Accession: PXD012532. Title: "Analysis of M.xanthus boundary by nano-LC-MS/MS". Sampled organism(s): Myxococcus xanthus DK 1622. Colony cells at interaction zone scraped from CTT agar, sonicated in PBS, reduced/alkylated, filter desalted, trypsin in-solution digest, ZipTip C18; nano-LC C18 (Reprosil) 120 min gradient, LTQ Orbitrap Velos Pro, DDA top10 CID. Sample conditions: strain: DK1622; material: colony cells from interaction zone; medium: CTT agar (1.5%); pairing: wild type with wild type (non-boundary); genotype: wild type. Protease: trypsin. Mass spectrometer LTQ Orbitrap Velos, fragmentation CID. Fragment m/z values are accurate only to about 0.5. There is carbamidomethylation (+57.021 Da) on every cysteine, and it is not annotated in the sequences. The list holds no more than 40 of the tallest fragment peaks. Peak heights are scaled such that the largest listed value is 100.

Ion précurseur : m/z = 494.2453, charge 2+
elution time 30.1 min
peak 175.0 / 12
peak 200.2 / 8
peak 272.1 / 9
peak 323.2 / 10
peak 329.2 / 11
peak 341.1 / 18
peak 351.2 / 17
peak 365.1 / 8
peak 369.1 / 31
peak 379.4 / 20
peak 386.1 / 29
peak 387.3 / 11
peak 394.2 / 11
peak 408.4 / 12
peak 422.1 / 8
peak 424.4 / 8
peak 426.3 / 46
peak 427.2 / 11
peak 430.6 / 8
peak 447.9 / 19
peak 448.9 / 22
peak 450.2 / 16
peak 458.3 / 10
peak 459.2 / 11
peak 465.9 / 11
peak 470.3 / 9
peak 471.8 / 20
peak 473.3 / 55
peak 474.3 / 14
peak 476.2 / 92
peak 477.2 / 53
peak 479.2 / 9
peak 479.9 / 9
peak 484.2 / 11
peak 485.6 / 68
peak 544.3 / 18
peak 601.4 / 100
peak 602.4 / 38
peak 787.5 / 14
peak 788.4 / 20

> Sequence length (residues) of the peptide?
It contains 11 residues.

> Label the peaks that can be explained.
- y2, 272.1
- y3, 329.2
- y4, 386.1
- b5-H2O, 426.3
- b5-H2O isotope, 427.2
- y5, 473.3
- y5 isotope, 474.3
- parent-H2O 2+, 485.6
- y6, 544.3
- y7, 601.4
- y9, 787.5

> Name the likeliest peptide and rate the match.
EASVGASGGPR
Certainty: secure

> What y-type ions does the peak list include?
y2, y3, y4, y5, y6, y7 and y9.